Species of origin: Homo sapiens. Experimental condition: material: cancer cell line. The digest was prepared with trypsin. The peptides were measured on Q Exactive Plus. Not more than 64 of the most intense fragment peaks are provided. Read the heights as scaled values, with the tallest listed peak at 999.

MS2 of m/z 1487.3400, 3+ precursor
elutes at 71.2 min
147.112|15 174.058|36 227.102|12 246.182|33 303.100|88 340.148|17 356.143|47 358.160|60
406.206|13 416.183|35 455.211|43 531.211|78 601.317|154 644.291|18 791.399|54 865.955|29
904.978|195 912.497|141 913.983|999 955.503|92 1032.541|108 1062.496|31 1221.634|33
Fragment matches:
913.983	y(17) 2+
904.978	y(17)-H2O 2+
601.317	y(5)
912.497	y(8)
1032.541	y(20)-H3PO4 2+
955.503	y(18)-H3PO4 2+
303.100	b(2)
531.211	b(4)
358.160	internal ELD
356.143	internal PEE
455.211	internal PEDL
174.058	b(1)
416.183	b(3)
1221.634	y(11)
246.182	y(2)
1062.496	b(9)
644.291	b(5)
340.148	internal ELD-H2O
147.112	y(1)
227.102	internal PE
ID: (ac)-MELDLSPPHLSSS(ph)PEDLC(cam)PAPGT(ph)PPGTPRPPDTPLPEEVK
Chance of being right: 35%
Could also be: (ac)-MELDLSPPHLSSS(ph)PEDLC(cam)PAPGTPPGT(ph)PRPPDTPLPEEVK, probability 10%; (ac)-MELDLSPPHLS(ph)SSPEDLC(cam)PAPGT(ph)PPGTPRPPDTPLPEEVK, probability 10%; (ac)-MELDLSPPHLSS(ph)SPEDLC(cam)PAPGT(ph)PPGTPRPPDTPLPEEVK, probability 10%